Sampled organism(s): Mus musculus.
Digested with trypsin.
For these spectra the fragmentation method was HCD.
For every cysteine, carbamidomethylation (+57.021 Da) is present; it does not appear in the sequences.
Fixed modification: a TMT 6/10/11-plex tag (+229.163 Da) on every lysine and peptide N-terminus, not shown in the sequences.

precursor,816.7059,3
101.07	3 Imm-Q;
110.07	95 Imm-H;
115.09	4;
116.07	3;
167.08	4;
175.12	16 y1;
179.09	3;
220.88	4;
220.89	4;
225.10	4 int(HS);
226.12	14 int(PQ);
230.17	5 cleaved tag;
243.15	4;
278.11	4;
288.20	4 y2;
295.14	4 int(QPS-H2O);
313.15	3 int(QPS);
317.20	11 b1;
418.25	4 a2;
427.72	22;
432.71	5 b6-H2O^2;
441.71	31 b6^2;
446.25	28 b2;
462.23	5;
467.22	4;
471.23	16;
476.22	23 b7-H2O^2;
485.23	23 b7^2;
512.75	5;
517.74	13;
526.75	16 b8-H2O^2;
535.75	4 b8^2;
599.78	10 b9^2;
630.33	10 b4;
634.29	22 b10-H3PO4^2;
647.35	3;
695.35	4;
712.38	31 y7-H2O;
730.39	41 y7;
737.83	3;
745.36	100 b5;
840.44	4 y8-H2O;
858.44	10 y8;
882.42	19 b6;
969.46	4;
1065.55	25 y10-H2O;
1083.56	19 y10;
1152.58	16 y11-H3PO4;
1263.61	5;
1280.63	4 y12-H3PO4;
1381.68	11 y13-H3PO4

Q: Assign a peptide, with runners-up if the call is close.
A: SEPSDHSTQS[Phospho]PQQPSNGSLR
Chance of being right: 99%

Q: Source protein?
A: Tight junction protein 1 (Tjp1, P39447), residues 320 to 339.

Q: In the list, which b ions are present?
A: b1, b2, b4, b5, b6, b7, b8 and b9.

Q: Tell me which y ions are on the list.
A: y1, y2, y7, y8 and y10.